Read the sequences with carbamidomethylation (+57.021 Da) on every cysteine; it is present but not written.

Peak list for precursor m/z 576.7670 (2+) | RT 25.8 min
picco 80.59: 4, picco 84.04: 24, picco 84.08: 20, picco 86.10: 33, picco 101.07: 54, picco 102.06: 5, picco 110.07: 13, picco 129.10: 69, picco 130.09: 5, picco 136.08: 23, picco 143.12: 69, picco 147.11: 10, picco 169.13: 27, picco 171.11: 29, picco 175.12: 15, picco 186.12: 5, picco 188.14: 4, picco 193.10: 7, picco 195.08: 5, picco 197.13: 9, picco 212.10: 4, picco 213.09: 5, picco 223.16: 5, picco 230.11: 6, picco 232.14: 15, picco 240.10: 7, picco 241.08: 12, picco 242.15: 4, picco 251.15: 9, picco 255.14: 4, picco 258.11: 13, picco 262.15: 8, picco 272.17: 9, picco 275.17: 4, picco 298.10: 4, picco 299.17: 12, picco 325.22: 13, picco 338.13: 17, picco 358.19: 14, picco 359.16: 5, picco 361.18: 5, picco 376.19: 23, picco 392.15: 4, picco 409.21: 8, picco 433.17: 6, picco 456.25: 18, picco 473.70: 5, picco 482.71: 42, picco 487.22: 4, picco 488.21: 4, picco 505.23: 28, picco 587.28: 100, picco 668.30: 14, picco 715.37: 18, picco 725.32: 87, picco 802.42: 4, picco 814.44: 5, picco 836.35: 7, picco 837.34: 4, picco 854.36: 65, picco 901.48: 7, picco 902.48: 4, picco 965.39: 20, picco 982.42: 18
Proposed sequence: GLQEGYENSR
Chance of being right: 99%
Molecular formula: C47H73N15O19
Calculated monoisotopic mass: 1151.5207 Da
Mass error: -1.1 ppm
Intensity explained: 57%
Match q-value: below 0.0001
From protein: (E3-independent) E2 ubiquitin-conjugating enzyme UBE2O (Ube2o, Q6ZPJ3)
Protein positions: 1086-1095
Measured neutral mass: 1151.519 Da
Order not fixed by the main ion series: G1-L2
Fragment annotation: immonium E-18 (84.04) | immonium L/I (86.10) | immonium Q (101.07) | immonium E (102.06) | immonium Y (136.08) | a2 (143.12) | b2 (171.11) | y1 (175.12) | internal QE-28 (230.11) | internal QE-18 (240.10) | internal LQ (242.15) | internal QE (258.11) | y2 (262.15) | b3 (299.17) | y3-17 (359.16) | y3 (376.19) | y8-18^2+ (482.71) | y4-18 (487.22) | y4-17 (488.21) | y4 (505.23) | y5 (668.30) | y6 (725.32) | y7-18 (836.35) | y7-17 (837.34) | y7 (854.36) | y8-17 (965.39) | y8 (982.42)

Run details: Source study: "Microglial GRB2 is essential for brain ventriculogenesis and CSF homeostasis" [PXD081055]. The sample derives from Mus musculus. The protease here was trypsin. Acquisition: HCD on Q Exactive Plus.